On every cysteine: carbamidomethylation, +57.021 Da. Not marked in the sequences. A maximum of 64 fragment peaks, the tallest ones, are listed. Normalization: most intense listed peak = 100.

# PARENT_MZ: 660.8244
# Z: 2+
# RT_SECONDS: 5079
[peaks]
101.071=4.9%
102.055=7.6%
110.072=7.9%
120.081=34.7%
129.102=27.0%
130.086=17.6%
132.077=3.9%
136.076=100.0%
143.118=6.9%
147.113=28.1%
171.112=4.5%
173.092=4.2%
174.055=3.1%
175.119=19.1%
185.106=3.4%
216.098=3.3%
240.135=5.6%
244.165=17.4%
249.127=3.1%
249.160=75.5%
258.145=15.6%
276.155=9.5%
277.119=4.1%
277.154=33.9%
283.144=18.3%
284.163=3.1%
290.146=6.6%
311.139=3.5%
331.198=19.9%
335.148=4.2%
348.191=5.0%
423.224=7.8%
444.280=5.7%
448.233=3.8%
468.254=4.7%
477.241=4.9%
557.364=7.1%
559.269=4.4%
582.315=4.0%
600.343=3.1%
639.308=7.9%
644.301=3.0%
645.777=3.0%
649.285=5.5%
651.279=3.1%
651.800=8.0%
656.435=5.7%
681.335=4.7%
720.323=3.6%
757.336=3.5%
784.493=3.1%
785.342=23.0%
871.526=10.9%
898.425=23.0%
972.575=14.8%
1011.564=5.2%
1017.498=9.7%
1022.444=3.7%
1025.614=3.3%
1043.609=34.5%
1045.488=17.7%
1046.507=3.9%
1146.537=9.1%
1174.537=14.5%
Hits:
* (fo)-ELDRNELFEK - 75%
Measured neutral mass: 1319.634 Da
Peak identities: 102.055 E immonium, 120.081 F immonium, 129.102 y1-H2O, 130.086 y1-NH3, 147.113 y1, 258.145 y2-H2O, 276.155 y2, 423.224 y3, 468.254 y7 2+, 785.342 b6, 898.425 b7, 1017.498 a8, 1045.488 b8, 1146.537 a9, 1174.537 b9

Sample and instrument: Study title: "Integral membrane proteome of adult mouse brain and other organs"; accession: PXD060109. Sample: Mus musculus. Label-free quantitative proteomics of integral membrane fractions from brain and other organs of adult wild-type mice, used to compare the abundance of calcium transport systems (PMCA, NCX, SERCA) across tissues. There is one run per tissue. Conditions of this sample: genotype: wild type; material: heart; extract: integral membrane fraction (carbonate-extracted); time: adult. The protein sample was treated with trypsin for digestion.